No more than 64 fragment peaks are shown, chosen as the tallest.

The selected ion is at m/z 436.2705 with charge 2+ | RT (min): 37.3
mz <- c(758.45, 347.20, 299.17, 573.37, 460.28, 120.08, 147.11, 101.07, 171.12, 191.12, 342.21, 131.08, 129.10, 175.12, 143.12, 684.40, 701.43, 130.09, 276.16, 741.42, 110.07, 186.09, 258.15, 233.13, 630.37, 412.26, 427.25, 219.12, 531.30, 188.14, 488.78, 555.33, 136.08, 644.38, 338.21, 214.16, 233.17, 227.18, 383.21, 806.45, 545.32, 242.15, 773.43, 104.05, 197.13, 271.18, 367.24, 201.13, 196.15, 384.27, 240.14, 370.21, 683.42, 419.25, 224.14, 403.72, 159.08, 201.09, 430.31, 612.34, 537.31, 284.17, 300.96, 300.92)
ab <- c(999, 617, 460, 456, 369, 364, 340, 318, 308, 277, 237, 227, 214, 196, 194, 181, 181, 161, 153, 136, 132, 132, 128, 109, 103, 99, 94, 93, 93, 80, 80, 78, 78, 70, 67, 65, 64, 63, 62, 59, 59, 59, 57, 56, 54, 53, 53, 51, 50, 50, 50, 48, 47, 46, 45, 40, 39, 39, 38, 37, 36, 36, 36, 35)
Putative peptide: LGQLIAEK
Match confidence: 0.90
Lower-ranked matches: LGQIIAEK (confidence 0.10)
Leucine and isoleucine cannot be told apart here.
Mods: none
Chemical formula: C39H70N10O12
Calculated mass: 870.5175 Da
Error: +10.3 ppm
Intensity explained: 65%
Backbone bonds with an ion: 7 of 7
Measured neutral mass: 870.526 Da
Order not fixed by the main ion series: none
Assigned peaks for the first candidate: 758.45 (y7), 347.20 (y3), 299.17 (b3), 573.37 (y5), 460.28 (y4), 147.11 (y1), 101.07 (immonium Q), 171.12 (b2), 342.21 (y6-H2O(2+)), 129.10 (y1-H2O), 143.12 (a2), 684.40 (y6-NH3), 701.43 (y6), 130.09 (y1-NH3), 276.16 (y2), 741.42 (y7-NH3), 186.09 (int(GQ)), 258.15 (y2-H2O), 412.26 (b4), 214.16 (int(QL-CO)), 227.18 (int(LI)), 242.15 (int(QL)), 271.18 (a3), 384.27 (a4), 683.42 (y6-H2O), 201.09 (int(AE))

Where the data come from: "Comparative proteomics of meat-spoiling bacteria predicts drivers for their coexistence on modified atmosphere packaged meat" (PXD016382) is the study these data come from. Sample conditions: material: bacterial cells; medium: meat simulation medium; time: exponential growth phase. Protein digestion was performed with trypsin. The mass spectrometer used was Q Exactive HF-X, with HCD as the fragmentation method.